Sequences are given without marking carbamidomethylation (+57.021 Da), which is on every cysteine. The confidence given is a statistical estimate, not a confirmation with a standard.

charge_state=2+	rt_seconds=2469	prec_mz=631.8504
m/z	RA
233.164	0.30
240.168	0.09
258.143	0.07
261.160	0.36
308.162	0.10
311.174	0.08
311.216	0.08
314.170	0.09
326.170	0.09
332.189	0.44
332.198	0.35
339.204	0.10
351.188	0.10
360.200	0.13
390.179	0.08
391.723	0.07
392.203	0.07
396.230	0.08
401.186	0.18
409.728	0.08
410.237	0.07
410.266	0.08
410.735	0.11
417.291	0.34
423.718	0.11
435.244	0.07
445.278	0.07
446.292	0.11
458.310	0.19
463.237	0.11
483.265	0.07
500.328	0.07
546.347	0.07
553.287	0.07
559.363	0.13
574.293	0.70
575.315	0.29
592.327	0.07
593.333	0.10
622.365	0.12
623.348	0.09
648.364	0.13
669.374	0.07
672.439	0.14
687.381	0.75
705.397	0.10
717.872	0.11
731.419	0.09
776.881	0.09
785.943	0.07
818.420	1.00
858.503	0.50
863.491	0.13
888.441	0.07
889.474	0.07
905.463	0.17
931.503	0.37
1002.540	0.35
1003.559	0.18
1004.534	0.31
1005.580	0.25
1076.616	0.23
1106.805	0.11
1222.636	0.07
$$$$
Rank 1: FLAIMLAQAER
Confidence: very strong, 99%
Not ruled out: none found
Mods: none; Elemental formula: C57H95N15O15S; Calculated monoisotopic mass: 1261.6853 Da; Error: +0.8 ppm; Intensity explained: 38%; Neutral mass: 1261.686 Da
Marked peaks: 233.164 [a2]; 261.160 [b2]; 332.198 [b3]; 445.278 [b4]; 574.293 [y5]; 669.374 [y6-H2O]; 687.381 [y6]; 818.420 [y7]; 931.503 [y8]; 1002.540 [y9]
Likely interfering peptide: APGVLGHSVAFGELTIVAR [z=3] - 458.310 [y4]; 672.439 [y6]; 858.503 [y8]; 1076.616 [y10]

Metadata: Derived from Caulobacter vibrioides NA1000. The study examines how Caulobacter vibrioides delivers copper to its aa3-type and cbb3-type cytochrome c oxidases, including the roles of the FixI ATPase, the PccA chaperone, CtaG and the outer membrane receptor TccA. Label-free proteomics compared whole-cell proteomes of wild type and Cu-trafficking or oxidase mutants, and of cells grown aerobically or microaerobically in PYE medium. Sample conditions: strain: NA1000; material: whole cells. Peptides were generated by digestion with trypsin. Mass spectrometer used: timsTOF Pro.